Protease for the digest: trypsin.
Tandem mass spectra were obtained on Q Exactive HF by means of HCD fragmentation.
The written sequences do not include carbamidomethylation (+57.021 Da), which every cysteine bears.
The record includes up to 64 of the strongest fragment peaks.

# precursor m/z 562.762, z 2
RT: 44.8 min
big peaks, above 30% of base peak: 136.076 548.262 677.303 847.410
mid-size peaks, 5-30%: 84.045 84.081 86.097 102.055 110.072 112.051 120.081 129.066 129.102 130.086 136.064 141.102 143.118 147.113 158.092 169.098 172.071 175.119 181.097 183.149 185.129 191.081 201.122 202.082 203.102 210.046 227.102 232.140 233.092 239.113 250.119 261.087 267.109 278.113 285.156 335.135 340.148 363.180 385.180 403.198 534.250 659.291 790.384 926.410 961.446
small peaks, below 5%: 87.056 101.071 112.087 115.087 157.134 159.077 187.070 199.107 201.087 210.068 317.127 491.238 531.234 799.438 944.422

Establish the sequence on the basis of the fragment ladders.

A precursor at m/z 562.762 with charge 2+ means a neutral mass of 1123.509 Da.

The y ladder begins at 19.018 (water plus a proton) and is read from the C-terminus:
y1 175.119: +156.101 = R
y2 232.140: +57.021 = G
y3 363.180: +131.040 = M
y4 491.238: +128.058 = Q
y5 548.262: +57.024 = G
y6 677.303: +129.041 = E
y7 790.384: +113.081 = L/I
y8 847.410: +57.026 = G
y9 961.446: +114.036 = N
What remains between the final y ion and the whole peptide (MH+)? 163.07 = Y

Beginning at a proton (1.007), read the b ions from the N-terminus:
b2 278.113: +277.106 = possibly N + Y (order not shown)
b3 335.135: +57.022 = G

The peptide comes out as YNGLEGQMGR, calculated mass 1123.508 Da. The ladders do not distinguish L from I.

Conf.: 99%
Annotation:
y1	175.119
y2	232.140
y3	363.180
y4	491.238
y5	548.262
y6	677.303
y7	790.384
y8	847.410
y9	961.446
b2	278.113
b3	335.135
y1-NH3	158.092
y5-NH3	531.234
y6-H2O	659.291
y9-NH3	944.422
b2-NH3	261.087
b3-H2O	317.127
a2	250.119
internal-EG-CO	159.077
internal-NG	172.071
internal-EG	187.070
internal-NGL	285.156
imm(E-H2O)	84.045
imm(L/I)	86.097
imm(N)	87.056
imm(Q)	101.071
imm(E)	102.055
imm(R-NH3)	112.087
imm(Y)	136.076